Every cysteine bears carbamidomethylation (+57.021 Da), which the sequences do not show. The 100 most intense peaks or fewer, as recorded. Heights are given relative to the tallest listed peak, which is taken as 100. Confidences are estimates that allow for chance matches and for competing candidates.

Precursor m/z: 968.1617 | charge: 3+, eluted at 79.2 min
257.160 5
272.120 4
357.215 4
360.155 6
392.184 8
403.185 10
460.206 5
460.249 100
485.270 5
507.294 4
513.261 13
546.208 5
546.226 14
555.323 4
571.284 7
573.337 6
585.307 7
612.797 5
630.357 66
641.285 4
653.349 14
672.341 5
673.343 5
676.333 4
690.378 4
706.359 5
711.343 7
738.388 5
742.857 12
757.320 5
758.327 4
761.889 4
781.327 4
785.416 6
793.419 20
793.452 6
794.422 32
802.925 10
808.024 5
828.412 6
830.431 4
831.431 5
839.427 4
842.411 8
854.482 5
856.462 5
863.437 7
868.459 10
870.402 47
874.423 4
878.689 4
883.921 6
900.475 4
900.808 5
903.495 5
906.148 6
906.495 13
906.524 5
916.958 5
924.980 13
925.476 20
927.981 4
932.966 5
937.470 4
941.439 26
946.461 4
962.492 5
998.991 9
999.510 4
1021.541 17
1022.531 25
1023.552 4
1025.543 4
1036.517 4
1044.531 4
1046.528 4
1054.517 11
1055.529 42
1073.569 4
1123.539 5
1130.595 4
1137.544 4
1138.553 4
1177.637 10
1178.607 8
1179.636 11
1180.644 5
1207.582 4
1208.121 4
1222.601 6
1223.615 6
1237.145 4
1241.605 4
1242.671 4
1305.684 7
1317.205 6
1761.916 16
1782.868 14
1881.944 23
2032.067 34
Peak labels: y4 at 460.249, y5 +L at 573.337, y6 +G at 630.357, y7 +Y at 793.419, y8 +I at 906.495, y9 +D at 1021.541, y11 +GV at 1177.637, y12 +Q at 1305.684, y12^2+ at 653.349, y14^2+ +GL at 738.388, y17 +TGQ at 1761.916, y18^2+ +S at 924.980, y21^2+ +IAL at 1073.569, y22^2+ +N at 1130.595, b5 at 546.226, b7 +PN at 757.320, b8 +I at 870.402, b9 +A at 941.439, b10 +L at 1054.517, b18 at 1782.868, b19 +V at 1881.944, y5-H2O at 555.323, b10-H2O at 1036.517, b11-H2O at 1123.539, a8 at 842.411, p-NH3^3+ at 962.492, PFD internal at 360.155, DIY internal at 392.184, b7 isotope at 758.327, y18^2+ isotope at 925.476
Matches:
- DAPFDPNIALSTGQGLQGVDIYGLPSTR - 99%
Modified residues: none
Chemical formula: C128H200N34O43
Monoisotopic mass: 2901.4509 Da
Precursor error: +4.3 ppm
Matched intensity: 50%
Cleavages seen: 17 of 27
Precursor neutral mass: 2901.463 Da
Order not fixed by the main ion series: D1-D5, T12-Q14, G15-L16, P25-R28

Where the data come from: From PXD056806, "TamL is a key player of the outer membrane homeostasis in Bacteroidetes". The sample was taken from Flavobacterium johnsoniae. Recorded for this sample: medium: CYE medium. Digestion was done with trypsin. MS used: timsTOF Pro.